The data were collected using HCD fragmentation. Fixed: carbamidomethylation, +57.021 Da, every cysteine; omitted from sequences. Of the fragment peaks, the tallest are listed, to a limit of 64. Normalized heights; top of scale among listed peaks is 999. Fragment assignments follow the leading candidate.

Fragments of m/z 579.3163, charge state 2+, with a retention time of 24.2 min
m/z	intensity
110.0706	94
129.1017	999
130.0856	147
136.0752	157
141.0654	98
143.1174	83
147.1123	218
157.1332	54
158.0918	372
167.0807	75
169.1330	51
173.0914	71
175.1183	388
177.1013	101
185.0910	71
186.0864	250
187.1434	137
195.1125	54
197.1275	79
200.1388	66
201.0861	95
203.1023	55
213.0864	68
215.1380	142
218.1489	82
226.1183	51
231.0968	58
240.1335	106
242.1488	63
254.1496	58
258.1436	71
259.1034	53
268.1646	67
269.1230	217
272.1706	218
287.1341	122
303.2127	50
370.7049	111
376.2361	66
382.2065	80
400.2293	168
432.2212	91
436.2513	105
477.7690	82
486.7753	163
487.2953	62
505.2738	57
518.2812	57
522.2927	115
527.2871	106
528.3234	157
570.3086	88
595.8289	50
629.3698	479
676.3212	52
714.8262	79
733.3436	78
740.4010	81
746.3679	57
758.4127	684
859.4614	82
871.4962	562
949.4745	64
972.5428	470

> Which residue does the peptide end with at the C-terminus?
Arginine, i.e. R.

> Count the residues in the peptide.
Number of residues: 10.

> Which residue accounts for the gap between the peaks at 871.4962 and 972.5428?
Spacing 101.0466 -> threonine (T), residue mass 101.0477.

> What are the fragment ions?
- y1, 175.1183
- y2, 272.1706
- y3, 400.2293
- y4, 528.3234
- y5, 629.3698
- y7, 871.4962
- y7(2+), 436.2513
- y8, 972.5428
- y8(2+), 486.7753
- y9(2+), 522.2927
- b2, 186.0864
- b3, 287.1341
- y8-H2O(2+), 477.7690
- b3-H2O, 269.1230
- b4-H2O, 382.2065
- a2, 158.0918
- parent-H2O(2+), 570.3086
- int AT, 173.0914
- int TL-CO, 187.1434
- int TL-H2O, 197.1275
- int ET-CO, 203.1023
- int ET-H2O, 213.0864
- int TL, 215.1380
- int QP, 226.1183
- int ET, 231.0968

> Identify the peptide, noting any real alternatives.
NATLETKQPR
Assignment confidence: 0.99

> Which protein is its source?
Myosin-6 (MYH6, P13533), residues 445 to 454; number of other genes with the same peptide: 1.